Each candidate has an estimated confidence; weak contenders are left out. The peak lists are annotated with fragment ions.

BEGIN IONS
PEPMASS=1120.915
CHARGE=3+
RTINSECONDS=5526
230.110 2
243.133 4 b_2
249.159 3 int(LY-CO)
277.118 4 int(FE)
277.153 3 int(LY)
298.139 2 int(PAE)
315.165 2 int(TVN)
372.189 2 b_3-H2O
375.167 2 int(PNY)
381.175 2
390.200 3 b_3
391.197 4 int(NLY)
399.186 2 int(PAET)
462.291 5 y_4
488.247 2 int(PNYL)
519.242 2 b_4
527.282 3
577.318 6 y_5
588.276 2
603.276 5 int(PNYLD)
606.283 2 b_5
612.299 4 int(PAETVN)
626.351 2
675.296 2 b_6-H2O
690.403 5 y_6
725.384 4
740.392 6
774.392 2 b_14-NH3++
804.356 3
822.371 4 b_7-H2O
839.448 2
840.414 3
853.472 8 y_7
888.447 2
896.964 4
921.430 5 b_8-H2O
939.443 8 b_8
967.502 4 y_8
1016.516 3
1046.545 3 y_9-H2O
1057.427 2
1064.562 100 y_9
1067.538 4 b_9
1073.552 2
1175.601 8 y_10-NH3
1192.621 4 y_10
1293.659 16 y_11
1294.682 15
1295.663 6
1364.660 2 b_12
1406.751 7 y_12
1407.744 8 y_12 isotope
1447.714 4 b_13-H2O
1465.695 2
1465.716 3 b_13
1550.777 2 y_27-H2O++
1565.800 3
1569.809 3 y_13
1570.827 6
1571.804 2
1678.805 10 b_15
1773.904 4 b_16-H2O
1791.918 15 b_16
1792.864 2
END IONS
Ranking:
1. ELFESSFVKPAETVNLYLTQPNYLDTTLK - high
Calculated monoisotopic mass: 3359.7177 Da; Intensity explained: 79%; From protein: Ubiquitin-activating enzyme E1 1 (SMACR_01774, A0A8S9A3E3); Protein positions: 627-655; Protein's organism: Sordaria macrospora

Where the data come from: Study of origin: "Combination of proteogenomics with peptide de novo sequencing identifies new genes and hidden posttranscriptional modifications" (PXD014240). Organism: Sordaria macrospora. Sample details: strain: R19027 (wild type); genotype: wild type; genome: PRJNA391581; material: mycelium; time: 7 days; medium: BMM liquid medium; method: trypsin digestion, pH 8. The protease here was trypsin.